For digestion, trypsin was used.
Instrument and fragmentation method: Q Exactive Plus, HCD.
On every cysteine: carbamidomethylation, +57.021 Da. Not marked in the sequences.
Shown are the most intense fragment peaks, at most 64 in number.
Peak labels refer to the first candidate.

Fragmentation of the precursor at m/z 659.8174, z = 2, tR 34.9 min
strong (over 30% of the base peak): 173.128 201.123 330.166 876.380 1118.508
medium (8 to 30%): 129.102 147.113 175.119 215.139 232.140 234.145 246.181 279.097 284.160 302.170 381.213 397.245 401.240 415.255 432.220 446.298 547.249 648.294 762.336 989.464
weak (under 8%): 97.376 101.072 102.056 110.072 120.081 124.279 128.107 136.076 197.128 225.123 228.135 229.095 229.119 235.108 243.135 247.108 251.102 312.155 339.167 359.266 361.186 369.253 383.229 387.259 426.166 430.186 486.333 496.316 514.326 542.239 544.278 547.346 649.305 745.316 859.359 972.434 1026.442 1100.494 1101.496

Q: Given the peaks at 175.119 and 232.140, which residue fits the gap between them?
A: It works out to 57.021, which fits glycine (G) (residue mass 57.021).

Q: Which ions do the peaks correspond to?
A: y1 +R 175.119; y2 +G 232.140; y3 +E 361.186; y4 +A 432.220; y5 +D 547.249; y6 +T 648.294; y7 +N 762.336; y8 +N 876.380; y9 +I 989.464; y10 +E 1118.508; b2 +TV 201.123; b3 +E 330.166; y7-17 745.316; y8-17 859.359; y9-17 972.434; y10-18 1100.494; b3-18 312.155; a2 173.128; a3 302.170; internal EI-28 215.139; internal EI-18 225.123; internal IN 228.135; internal NN 229.095; internal VE 229.119; internal EI 243.135; Imm-E 102.056

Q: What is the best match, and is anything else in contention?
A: TVEINNTDAEGR (confidence 99%)

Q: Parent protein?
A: Probable aminopeptidase NPEPL1 (NPEPL1, Q8NDH3), residues 335 to 346.

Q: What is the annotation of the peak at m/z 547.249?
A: m/z 547.249 is due to y5, that is, the last 5 residues (DAEGR), charge 1+.